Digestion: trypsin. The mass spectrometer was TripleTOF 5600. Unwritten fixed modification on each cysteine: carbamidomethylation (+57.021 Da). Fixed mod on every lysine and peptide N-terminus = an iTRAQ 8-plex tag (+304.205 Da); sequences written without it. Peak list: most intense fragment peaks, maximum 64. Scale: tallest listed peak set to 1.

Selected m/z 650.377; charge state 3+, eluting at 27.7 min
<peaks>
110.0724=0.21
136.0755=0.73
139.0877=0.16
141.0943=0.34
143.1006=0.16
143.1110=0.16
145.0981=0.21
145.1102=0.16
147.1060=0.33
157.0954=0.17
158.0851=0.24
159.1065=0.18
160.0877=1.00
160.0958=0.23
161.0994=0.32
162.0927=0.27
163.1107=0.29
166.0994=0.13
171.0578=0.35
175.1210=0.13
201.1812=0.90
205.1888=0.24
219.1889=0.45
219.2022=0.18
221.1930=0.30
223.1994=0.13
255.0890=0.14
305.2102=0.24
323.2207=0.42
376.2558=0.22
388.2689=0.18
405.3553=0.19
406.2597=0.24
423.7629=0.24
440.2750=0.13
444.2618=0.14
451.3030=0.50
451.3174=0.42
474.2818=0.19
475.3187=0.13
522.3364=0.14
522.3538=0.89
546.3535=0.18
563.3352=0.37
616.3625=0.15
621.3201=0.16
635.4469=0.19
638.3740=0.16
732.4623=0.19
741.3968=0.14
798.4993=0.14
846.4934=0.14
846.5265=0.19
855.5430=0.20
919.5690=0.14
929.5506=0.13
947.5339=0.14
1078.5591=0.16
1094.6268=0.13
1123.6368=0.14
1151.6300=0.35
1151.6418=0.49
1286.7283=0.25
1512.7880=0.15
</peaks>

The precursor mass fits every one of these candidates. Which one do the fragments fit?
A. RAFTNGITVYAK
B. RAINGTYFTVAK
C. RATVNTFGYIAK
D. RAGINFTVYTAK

Answer: C (RATVNTFGYIAK). Matched b and y ions stand at 2 for A, 3 for B, 10 for C and 2 for D.

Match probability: 0.90
Annotation: 522.3538 [y2] | 136.0755 [Y immonium] | 1151.6418 [b8] | 451.3174 [y1] | 423.7629 [b5(2+)] | 305.2102 [whole tag] | 474.2818 [b6(2+)] | 635.4469 [y3] | 732.4623 [b4] | 616.3625 [b3-17] | 741.3968 [b11-17(2+)] | 846.4934 [b5] | 798.4993 [y4] | 1094.6268 [b7] | 929.5506 [b6-18]